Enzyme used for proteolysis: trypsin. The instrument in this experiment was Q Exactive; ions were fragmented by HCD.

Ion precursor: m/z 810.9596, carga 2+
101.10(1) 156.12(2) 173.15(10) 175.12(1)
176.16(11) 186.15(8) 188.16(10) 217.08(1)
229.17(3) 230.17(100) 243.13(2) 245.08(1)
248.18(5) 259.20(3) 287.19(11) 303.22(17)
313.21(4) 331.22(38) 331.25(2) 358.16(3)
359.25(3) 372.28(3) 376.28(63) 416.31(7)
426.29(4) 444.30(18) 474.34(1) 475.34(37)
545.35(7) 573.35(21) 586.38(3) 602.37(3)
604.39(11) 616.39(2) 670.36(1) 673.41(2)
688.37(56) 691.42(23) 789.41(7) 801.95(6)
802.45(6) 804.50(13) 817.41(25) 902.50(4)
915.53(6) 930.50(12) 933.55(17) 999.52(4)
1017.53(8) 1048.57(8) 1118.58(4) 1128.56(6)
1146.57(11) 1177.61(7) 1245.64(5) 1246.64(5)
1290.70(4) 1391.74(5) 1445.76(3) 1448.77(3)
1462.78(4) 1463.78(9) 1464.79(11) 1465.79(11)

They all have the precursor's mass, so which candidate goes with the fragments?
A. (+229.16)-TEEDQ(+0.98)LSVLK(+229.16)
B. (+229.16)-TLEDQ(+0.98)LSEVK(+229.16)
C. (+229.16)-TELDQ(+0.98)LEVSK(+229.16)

B fits best. b and y ions matched in the spectrum: 4 for A, 18 for B and 12 for C.

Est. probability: 99%
Peaks accounted for:
  230.17 cleaved tag
  376.28 y1
  688.37 b4
  331.22 b1
  475.34 y2
  817.41 b5
  691.42 y4
  573.35 b3
  444.30 b2
  933.55 y6
  303.22 a1
  804.50 y5
  930.50 b6
  604.39 y3
  1146.57 b8
  1048.57 y7
  1017.53 b7
  416.31 a2
  545.35 a3
  789.41 a5
  1177.61 y8
  802.45 p-NH3^2
  1128.56 b8-H2O
  801.95 p-H2O^2
  915.53 y6-H2O
  1246.64 b9+i
  1245.64 b9
  426.29 b2-H2O
  999.52 b7-H2O
  902.50 a6
  1290.70 y9
  1118.58 a8
  358.16 internal LED
  586.38 y3-H2O
  359.25 y1-NH3
  243.13 internal LE
  673.41 y4-H2O
  670.36 b4-H2O
  245.08 internal ED
  217.08 internal SE